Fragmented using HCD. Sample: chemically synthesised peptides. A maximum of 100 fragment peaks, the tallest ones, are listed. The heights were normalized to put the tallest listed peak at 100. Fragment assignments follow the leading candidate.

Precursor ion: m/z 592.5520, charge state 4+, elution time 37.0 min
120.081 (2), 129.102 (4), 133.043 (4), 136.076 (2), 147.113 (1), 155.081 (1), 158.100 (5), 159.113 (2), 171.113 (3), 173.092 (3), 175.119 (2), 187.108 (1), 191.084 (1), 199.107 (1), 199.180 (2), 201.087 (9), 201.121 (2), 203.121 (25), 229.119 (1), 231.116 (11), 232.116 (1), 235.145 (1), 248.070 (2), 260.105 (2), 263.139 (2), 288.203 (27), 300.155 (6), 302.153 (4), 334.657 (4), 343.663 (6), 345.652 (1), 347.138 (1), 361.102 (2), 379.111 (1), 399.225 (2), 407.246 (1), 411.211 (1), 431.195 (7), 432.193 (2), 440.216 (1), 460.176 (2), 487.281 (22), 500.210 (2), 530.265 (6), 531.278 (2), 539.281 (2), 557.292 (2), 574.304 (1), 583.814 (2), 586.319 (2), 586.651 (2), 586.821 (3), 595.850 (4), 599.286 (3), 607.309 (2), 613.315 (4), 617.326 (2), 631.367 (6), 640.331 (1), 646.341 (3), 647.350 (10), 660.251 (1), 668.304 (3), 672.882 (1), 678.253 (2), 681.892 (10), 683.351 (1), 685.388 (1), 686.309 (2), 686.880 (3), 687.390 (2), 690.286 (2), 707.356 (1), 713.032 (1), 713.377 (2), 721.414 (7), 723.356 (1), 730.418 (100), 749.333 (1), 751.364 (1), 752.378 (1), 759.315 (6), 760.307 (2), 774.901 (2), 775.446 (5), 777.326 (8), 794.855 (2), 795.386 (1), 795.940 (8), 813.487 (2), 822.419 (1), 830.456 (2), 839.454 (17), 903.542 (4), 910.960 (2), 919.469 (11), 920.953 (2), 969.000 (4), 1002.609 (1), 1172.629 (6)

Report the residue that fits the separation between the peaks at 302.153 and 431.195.
It works out to 129.042, which fits glutamate (E) (residue mass 129.043).

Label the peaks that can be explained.
y1 = 175.119, y2 = 288.203, y5 = 647.350, y6 = 775.446, y7 = 903.542, y8 = 1002.609, y10++ = 595.850, y11++ = 631.367, y12++ = 681.892, y13++ = 730.418, y13+++ = 487.281, y14++ = 795.940, y15++ = 839.454, y16++ = 919.469, y16+++ = 613.315, y17++ = 969.000, y17+++ = 646.341, y19+++ = 713.032, b2 = 231.116, b3 = 302.153, b4 = 431.195, b5 = 530.265, b7 = 777.326, y12-H2O++ = 672.882, y13-H2O++ = 721.414, y16-NH3++ = 910.960, b7-H2O = 759.315, a2 = 203.121, a7 = 749.333, internal TA-H2O = 155.081, internal VA = 171.113, internal TA = 173.092, internal PT = 199.107, internal AE = 201.087, internal EV = 229.119, internal C(cam)S = 248.070, internal VC(cam) = 260.105, internal VAE = 300.155, internal VC(cam)S = 347.138, internal C(cam)SM-H2O = 361.102, internal C(cam)SM = 379.111, internal VAEV = 399.225, internal PTASTV = 557.292, imm. F = 120.081, imm. C(cam) = 133.043

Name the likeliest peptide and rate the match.
1. MVAEVC(cam)SMPTASTVKKPFDLR: 0.99

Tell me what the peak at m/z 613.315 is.
m/z 613.315: y16+++, the last 16 residues (CSMPTASTVKKPFDLR), charge 3+.

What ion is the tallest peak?
mz=730.418; ion=y13++; description=the last 13 residues (PTASTVKKPFDLR), charge 2+